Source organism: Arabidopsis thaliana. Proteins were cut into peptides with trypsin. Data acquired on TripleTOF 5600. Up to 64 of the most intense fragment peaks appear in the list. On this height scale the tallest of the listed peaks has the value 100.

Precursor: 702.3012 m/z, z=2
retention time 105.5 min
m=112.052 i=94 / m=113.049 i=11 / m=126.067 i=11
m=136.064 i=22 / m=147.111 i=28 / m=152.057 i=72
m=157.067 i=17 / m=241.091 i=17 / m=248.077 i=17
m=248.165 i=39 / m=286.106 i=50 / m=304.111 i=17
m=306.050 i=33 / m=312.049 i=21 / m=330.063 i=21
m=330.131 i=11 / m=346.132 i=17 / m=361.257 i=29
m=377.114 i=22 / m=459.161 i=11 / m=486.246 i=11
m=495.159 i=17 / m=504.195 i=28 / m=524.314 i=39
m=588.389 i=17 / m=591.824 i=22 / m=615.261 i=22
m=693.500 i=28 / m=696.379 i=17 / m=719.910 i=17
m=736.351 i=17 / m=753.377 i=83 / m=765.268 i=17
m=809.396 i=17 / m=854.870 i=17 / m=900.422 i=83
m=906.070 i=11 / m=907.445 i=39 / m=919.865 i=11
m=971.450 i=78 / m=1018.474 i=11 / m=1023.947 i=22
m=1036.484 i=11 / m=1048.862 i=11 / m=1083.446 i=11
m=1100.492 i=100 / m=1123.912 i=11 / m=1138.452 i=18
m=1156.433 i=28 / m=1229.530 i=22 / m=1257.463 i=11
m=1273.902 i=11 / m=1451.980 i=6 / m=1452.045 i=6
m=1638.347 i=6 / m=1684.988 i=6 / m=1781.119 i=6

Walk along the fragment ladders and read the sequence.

Precursor neutral mass is 1402.588 Da (m/z 702.3012, charge state 2+).

y ladder as read from the C-terminus, with water plus a proton (19.018) as the base:
y1 147.111: +128.093 = K
y2 248.165: +101.054 = T
y4 524.314: +276.149 = a gap that could be L/I + Y
y6 753.377: +229.063 = a gap that could be D + N
y7 900.422: +147.045 = M(+15.99)
y8 971.450: +71.028 = A
y9 1100.492: +129.042 = E
y10 1229.530: +129.038 = E
From the last y ion to the intact peptide (MH+): 174.07 = maybe S + S

b series, read from the N-terminus, beginning at a proton (1.007):
b? 304.111: +303.104 = residues not identified by this step
b? 504.195: +200.084 = a gap that could be A + E
b? 765.268: +261.073 = a gap that could be C(+57.02) + T, or M(+15.99) + N
b? 1156.433: +391.165 = residues not identified by this step
Difference between MH+ less water and the last b ion: 229.15 = a gap that could be K + T

Across the two ladders, b 765.268 to the complement of y 753.377: 114.04 = N
Across the two ladders, b 765.268 to the complement of y 524.314: 115.02 = D

That gives [gap 174.07]EEAM(+15.99)ND[gap 276.149]TK; these steps do not settle the rest.

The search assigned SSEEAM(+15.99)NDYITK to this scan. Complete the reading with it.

174.07: SS, 174.064 by calculation
276.149: YI, 276.147 by calculation
Whole peptide: calculated 1402.592 Da, measured 1402.588.

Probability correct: 99%
Assignments: 147.111 -> y1 | 248.165 -> y2 | 286.106 -> b3-H2O | 304.111 -> b3 | 330.131 -> int EEA | 377.114 -> int M(+15.99)ND | 504.195 -> b5 | 524.314 -> y4 | 615.261 -> y10^2 | 736.351 -> y6-NH3 | 753.377 -> y6 | 765.268 -> b7 | 900.422 -> y7 | 907.445 -> y8-CH4SO | 971.450 -> y8 | 1083.446 -> y9-NH3 | 1100.492 -> y9 | 1138.452 -> b10-H2O | 1156.433 -> b10 | 1229.530 -> y10